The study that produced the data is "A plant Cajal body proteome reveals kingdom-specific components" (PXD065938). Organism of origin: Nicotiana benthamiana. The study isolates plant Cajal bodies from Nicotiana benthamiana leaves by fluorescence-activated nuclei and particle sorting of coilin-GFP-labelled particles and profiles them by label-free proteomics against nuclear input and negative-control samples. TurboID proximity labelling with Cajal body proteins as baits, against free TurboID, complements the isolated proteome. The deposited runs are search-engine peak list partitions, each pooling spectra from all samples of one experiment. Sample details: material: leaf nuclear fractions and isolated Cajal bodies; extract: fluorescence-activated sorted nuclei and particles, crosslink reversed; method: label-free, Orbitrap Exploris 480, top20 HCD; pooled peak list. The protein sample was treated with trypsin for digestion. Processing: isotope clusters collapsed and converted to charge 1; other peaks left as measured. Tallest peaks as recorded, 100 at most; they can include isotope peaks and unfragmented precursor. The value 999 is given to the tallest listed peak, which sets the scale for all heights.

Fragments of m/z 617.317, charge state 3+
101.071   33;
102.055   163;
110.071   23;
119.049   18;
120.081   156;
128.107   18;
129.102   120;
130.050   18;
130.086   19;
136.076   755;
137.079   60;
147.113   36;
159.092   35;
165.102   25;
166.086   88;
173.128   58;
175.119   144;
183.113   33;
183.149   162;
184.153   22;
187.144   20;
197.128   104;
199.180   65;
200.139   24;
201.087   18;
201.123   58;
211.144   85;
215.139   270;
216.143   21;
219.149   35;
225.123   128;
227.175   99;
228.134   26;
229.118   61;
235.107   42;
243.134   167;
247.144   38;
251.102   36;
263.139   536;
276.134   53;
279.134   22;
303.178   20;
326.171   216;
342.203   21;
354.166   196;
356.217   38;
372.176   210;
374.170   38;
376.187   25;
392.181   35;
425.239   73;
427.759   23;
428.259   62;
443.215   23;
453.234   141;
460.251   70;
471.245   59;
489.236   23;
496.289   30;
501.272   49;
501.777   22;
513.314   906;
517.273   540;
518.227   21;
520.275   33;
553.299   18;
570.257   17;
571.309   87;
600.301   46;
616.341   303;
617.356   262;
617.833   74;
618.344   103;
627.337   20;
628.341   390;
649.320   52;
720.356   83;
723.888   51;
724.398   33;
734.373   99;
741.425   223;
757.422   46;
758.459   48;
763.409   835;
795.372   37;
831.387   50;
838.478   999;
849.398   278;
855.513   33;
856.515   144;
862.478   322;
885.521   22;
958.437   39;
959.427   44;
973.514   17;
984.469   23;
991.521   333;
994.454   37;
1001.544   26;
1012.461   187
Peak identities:
y1 +R: 175.119
y2 +Q: 303.178
y4 +PL: 513.314
y5 +D: 628.341
y6 +L: 741.425
y7 +P: 838.478
y8 +Y: 1001.544
y8^2+: 501.272
b4: 520.275
b5 +E: 649.320
b6 +A: 720.356
b7 +E: 849.398
b8 +Y: 1012.461
y4-NH3: 496.289
b7-H2O: 831.387
b8-H2O: 994.454
a2: 251.102
a8: 984.469
int. PLD: 326.171
int. LEAE: 443.215
int. YPLD: 489.236
imm(Q): 101.071
imm(E): 102.055
imm(Y): 136.076
imm(Y) isotope: 137.079
y8^2+ isotope: 501.777
Proposed sequence: DYKLEAEYPLDPLQR
Confidence: confident, 99%
Alternatives: none in contention
Modified residues: none
Theoretical neutral mass: 1848.9258 Da
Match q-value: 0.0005
Precursor neutral mass: 1848.929 Da
Residues the ladder does not order: D1-L4, P12-L13